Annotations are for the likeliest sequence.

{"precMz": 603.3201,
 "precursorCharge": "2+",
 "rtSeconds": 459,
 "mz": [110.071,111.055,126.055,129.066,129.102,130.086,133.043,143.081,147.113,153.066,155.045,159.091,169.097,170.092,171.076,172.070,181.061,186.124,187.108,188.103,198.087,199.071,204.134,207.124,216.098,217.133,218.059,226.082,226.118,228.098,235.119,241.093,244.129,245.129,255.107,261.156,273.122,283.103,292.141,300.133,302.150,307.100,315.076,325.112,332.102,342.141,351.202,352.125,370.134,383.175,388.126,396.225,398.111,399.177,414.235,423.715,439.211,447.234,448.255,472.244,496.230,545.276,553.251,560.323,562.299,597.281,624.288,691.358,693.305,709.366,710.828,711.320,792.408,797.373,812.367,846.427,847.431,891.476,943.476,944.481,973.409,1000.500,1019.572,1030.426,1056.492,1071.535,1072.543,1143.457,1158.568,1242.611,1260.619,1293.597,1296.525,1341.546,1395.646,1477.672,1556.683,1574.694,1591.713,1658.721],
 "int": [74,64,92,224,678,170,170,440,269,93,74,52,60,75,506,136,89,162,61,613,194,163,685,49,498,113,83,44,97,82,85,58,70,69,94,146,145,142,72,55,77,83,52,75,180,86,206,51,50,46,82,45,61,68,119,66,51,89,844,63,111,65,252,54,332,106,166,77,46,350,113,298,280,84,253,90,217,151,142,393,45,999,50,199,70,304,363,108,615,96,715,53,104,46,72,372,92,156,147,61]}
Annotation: y1-H2O = 129.102 | y1-NH3 = 130.086 | y1 = 147.113 | Imm-W = 159.091 | y2-NH3 = 244.129 | y2 = 261.156 | b4-H2O = 396.225 | b4 = 414.235 | y3 = 447.234 | y4 = 560.323 | y5 = 691.358 | y6 = 792.408 | y7 = 891.476 | y8 = 1019.572
Interpretation: ADKVTMLWNK
Est. probability: 90%
Alternatives: none close
Modifications: none
Chemical formula: C54H88N14O15S
Intensity explained: 13%
Precursor neutral mass: 1204.626 Da

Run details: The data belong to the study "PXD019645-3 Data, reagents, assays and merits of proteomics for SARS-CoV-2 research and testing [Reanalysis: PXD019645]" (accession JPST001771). Sample details: material: cells. The sample was digested using trypsin. Analysis was carried out on Orbitrap Fusion Lumos.